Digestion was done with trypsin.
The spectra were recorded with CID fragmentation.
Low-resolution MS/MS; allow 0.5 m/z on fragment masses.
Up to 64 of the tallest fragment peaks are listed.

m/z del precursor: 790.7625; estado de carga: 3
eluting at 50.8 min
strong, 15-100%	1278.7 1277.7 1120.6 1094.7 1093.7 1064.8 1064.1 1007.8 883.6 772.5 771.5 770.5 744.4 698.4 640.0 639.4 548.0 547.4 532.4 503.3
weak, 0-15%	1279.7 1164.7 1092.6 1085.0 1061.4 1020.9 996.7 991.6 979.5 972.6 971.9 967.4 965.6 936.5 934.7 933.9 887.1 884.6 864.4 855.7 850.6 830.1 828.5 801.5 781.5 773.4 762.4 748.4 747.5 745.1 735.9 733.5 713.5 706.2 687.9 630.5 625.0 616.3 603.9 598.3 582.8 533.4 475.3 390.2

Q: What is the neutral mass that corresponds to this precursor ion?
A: 2369.266 Da; that is (m/z − 1.00728) times 3.

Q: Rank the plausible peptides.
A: {"KKFEEAMDINAPLLGDVAALPK": "99%"}

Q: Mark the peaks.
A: 1093.7 y11; 770.5 y8; 1094.7 y11 iso1; 547.4 y11 2+; 639.4 b11 2+; 883.6 y9; 1277.7 b11; 640.0 y13 2+; 1064.1 b20 2+; 744.4 b13 2+; 771.5 y8 iso1; 1278.7 b11 iso1; 1007.8 b19 2+; 713.5 y7; 884.6 y9 iso1; 582.8 y12 2+; 630.5 b11-H2O 2+; 625.0 b17 3+; 1092.6 b9; 979.5 b8; 996.7 y10; 887.1 b16 2+; 1164.7 y12; 603.9 b10 2+; 864.4 b7; 733.5 b6; 598.3 y6; 936.5 b17 2+

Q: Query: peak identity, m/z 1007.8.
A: Ion b19 2+ is the peak at m/z 1007.8: the first 19 residues (KKFEEAMDINAPLLGDVAA), charge 2+.